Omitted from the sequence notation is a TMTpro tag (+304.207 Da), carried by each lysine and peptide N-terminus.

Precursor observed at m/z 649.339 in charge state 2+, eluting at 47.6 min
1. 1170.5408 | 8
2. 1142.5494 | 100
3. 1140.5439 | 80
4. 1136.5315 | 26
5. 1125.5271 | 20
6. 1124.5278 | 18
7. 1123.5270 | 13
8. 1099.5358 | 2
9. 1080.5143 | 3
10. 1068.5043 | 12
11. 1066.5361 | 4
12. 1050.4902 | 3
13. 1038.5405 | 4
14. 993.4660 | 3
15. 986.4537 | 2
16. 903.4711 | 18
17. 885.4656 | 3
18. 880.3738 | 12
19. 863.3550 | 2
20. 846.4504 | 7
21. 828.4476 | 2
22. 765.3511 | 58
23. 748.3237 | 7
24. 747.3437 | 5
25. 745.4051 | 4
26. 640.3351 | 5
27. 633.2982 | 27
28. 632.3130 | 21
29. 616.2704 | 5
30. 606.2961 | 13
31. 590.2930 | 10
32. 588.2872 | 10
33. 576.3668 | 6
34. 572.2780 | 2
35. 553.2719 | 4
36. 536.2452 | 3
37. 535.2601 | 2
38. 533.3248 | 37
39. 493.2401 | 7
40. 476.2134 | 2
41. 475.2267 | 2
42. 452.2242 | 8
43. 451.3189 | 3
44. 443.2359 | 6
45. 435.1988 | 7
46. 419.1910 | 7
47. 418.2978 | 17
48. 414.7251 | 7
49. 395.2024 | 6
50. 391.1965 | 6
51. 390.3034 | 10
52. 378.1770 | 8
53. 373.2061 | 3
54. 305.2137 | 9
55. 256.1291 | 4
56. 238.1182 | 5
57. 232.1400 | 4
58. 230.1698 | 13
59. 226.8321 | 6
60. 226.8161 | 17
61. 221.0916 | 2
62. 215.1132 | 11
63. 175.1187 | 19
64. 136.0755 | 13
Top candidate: LDDPTGYGR, probability 95%
Mods: only the fixed ones
Molecular formula: C50[13C]7H89N13[15N]2O19
Theoretical neutral mass: 1296.6635 Da
Matched intensity: 47%
Bond coverage: 7 of 8
Stretches of unproven order: D3-P4
Explained peaks: 136.0755 = immonium Y | 175.1187 = y1 | 215.1132 = y2-NH3 | 221.0916 = internal GY | 232.1400 = y2 | 238.1182 = internal PTG-H2O | 256.1291 = internal PTG | 305.2137 = intact tag | 378.1770 = y3-NH3 | 390.3034 = a1 | 395.2024 = y3 | 418.2978 = b1 | 419.1910 = internal PTGY | 435.1988 = y4-NH3 | 452.2242 = y4 | 476.2134 = internal PTGYG | 533.3248 = b2 | 535.2601 = y5-H2O | 536.2452 = y5-NH3 | 553.2719 = y5 | 632.3130 = y6-H2O | 633.2982 = y6-NH3 | 640.3351 = prec-H2O 2+ | 745.4051 = b4 | 747.3437 = y7-H2O | 748.3237 = y7-NH3 | 765.3511 = y7 | 828.4476 = b5-H2O | 846.4504 = b5 | 863.3550 = y8-NH3 | 880.3738 = y8 | 885.4656 = b6-H2O | 903.4711 = b6 | 1038.5405 = a7 | 1066.5361 = b7

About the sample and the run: Cleavage enzyme: trypsin. The mass spectrometer used for acquisition was Orbitrap Fusion Lumos.